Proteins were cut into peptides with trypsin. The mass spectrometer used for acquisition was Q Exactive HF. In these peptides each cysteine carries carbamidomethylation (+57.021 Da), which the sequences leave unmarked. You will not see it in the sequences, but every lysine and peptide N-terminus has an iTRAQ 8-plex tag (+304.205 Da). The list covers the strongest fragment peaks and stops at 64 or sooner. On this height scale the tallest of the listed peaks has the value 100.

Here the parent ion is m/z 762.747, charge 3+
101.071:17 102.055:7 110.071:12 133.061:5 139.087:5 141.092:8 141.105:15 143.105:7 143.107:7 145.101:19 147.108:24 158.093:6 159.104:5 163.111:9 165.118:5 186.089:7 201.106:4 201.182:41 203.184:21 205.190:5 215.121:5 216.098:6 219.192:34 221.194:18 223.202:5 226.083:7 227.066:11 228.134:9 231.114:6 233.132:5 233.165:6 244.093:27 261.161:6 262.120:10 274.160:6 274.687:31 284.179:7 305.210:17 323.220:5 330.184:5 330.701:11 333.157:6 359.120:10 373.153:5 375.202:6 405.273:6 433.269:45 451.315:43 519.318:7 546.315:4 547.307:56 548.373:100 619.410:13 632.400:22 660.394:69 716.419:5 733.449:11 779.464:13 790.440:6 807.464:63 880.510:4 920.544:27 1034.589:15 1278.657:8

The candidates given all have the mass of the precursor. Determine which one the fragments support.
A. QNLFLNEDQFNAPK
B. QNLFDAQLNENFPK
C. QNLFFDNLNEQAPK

A
Matched b and y fragment ions: 13 for A, 7 for B and 8 for C.

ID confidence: 99%
Ion assignments: immonium Q at 101.07 | immonium E at 102.06 | internal NE-CO at 216.10 | internal NE-H2O at 226.08 | internal NL at 228.13 | internal NE at 244.09 | internal FN at 262.12 | y2(2+) at 274.69 | intact tag at 305.21 | internal NED at 359.12 | internal NLF at 375.20 | a1 at 405.27 | b1 at 433.27 | y1 at 451.32 | a2 at 519.32 | b2 at 547.31 | y2 at 548.37 | y3 at 619.41 | a3 at 632.40 | b3 at 660.39 | y4-NH3 at 716.42 | y4 at 733.45 | a4 at 779.46 | b4-NH3 at 790.44 | b4 at 807.46 | y5 at 880.51 | b5 at 920.54 | b6 at 1034.59 | b8 at 1278.66